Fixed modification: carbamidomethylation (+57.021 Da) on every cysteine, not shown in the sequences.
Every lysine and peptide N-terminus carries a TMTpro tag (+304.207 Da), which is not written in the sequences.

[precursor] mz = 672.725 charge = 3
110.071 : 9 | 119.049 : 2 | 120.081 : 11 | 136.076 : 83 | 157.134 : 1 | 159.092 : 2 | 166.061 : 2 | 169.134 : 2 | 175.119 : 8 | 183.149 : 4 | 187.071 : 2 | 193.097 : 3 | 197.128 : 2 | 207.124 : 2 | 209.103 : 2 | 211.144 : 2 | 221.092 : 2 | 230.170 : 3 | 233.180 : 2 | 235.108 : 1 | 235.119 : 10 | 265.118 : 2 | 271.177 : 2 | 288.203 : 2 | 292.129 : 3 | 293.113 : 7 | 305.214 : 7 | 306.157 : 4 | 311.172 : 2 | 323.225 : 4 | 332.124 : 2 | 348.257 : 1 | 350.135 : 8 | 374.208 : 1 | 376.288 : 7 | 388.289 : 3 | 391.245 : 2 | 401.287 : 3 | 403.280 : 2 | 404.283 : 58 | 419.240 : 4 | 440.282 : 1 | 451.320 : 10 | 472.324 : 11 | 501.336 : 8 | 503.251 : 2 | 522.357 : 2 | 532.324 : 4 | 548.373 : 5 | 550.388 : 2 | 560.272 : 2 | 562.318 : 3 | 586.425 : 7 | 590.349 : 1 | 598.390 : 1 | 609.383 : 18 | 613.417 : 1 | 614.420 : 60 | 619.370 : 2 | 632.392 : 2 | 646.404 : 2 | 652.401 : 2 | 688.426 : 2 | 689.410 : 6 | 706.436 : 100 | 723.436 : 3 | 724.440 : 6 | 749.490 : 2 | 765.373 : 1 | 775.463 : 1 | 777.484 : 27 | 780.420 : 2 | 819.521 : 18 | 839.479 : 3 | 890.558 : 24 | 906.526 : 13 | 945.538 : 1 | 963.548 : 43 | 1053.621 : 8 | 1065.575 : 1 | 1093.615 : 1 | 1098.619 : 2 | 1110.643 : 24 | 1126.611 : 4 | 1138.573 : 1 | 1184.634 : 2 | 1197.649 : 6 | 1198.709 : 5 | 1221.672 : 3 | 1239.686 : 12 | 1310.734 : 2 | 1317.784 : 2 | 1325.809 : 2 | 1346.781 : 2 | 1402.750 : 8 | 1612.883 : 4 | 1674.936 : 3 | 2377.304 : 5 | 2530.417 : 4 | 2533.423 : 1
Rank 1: VPIYEGYALPHAILR (99%)
Modified residues: only the fixed ones
Chemical formula: C90[13C]7H151N21[15N]2O23
Matched intensity: 84%
Bonds covered: 14 of 14
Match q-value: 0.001
Fragment ions: 110.071: imm(H) | 136.076: imm(Y) | 175.119: y1 | 183.149: int(PI-CO) | 187.071: int(EG) | 193.097: int(GY-CO) | 207.124: int(PH-CO) | 209.103: int(HA) | 211.144: int(PI) | 221.092: int(GY) | 235.108: int(YA) | 235.119: int(PH) | 265.118: int(YE-CO) | 271.177: y2-NH3 | 288.203: y2 | 292.129: int(GYA) | 293.113: int(YE) | 305.214: intact tag | 306.157: int(PHA) | 332.124: int(YEG-H2O) | 350.135: int(YEG) | 374.208: int(PIY) | 376.288: a1 | 401.287: y3 | 404.283: b1 | 419.240: int(ALPH) | 472.324: y4 | 501.336: b2 | 503.251: int(PIYE) | 532.324: int(PHAIL) | 560.272: int(PIYEG) | 586.425: a3 | 609.383: y5 | 614.420: b3 | 689.410: y6-NH3 | 706.436: y6 | 749.490: a4 | 777.484: b4 | 819.521: y7 | 890.558: y8 | 906.526: b5 | 945.538: b6-H2O | 963.548: b6 | 1053.621: y9 | 1093.615: y10-NH3 | 1098.619: a7 | 1110.643: y10 | 1126.611: b7 | 1197.649: b8 | 1221.672: y11-H2O | 1239.686: y11 | 1310.734: b9 | 1402.750: y12 | 1612.883: y14

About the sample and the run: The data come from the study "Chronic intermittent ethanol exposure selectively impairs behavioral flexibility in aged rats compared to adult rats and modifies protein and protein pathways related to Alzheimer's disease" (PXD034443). Organism of origin: Rattus norvegicus. Sample conditions: material: hippocampus; time: young adult (8 weeks old at start); tmt mix: ethanol gavage and water gavage rats; fraction: 12. Peptides were generated by digestion with trypsin. Spectra were acquired on Q Exactive HF.